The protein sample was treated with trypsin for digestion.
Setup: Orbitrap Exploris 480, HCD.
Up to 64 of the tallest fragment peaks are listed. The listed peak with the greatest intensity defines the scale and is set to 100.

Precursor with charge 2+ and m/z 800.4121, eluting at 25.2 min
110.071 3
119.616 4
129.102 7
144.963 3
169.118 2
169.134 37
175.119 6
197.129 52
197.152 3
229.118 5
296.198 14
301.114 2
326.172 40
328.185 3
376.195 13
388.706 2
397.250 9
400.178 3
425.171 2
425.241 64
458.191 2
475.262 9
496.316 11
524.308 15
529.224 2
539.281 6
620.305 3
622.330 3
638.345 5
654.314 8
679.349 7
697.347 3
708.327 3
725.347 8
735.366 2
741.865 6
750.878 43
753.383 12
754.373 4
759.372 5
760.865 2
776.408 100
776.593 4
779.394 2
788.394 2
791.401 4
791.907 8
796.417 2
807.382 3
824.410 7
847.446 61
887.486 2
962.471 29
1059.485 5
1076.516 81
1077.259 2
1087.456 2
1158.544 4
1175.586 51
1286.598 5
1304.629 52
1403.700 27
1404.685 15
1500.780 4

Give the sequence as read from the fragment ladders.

Taking the precursor at m/z 800.4121 with its charge of 2+, we get a neutral mass of 1598.810 Da.

Take water plus a proton (19.018) as the start and read the y series from the C-terminus:
y1 175.119: +156.101 = R
y3 376.195: +201.076 = possibly N + S (order not shown)
y4 475.262: +99.067 = V
y5 622.330: +147.068 = F
y6 679.349: +57.019 = G
y7 776.408: +97.059 = P
y8 847.446: +71.038 = A
y9 962.471: +115.025 = D
y10 1076.516: +114.045 = N
y11 1175.586: +99.070 = V
y12 1304.629: +129.043 = E
y13 1403.700: +99.071 = V
The last y ion falls 196.12 short of MH+, which corresponds to possibly P + V (order not shown)

b series, read from the N-terminus, beginning at a proton (1.007):
b2 197.129: +196.122 = possibly P + V (order not shown)
b3 296.198: +99.069 = V
b4 425.241: +129.043 = E
b5 524.308: +99.067 = V
b6 638.345: +114.037 = N
b7 753.383: +115.038 = D
b8 824.410: +71.027 = A

These singly charged ions give only part of the sequence: [196.122]VEVNDAPGFV[201.076]R.

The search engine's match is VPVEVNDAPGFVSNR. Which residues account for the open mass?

The gap of 196.122 is VP, calculated 196.121.
The gap of 201.076 is SN, calculated 201.075.
Its calculated mass is 1598.805 Da, and the precursor gives 1598.810.

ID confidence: high
Interpreted peaks: {"169.13": "a2", "175.12": "y1", "197.13": "b2", "229.12": "int(VE)", "296.20": "b3", "301.11": "int(NDA)", "326.17": "int(PVE)", "376.20": "y3", "388.71": "y7++", "425.24": "b4", "458.19": "int(EVND)", "475.26": "y4", "496.32": "a5", "524.31": "b5", "539.28": "int(PVEVN)", "622.33": "y5", "638.35": "b6", "654.31": "int(PVEVND)", "679.35": "y6", "735.37": "b7-H2O", "741.87": "y14-H2O++", "750.88": "y14++", "753.38": "b7", "759.37": "y7-NH3", "776.41": "y7", "791.40": "prec-H2O++", "791.91": "prec-NH3++", "807.38": "b8-NH3", "824.41": "b8", "847.45": "y8", "962.47": "y9", "1059.49": "y10-NH3", "1076.52": "y10", "1175.59": "y11", "1304.63": "y12", "1403.70": "y13"}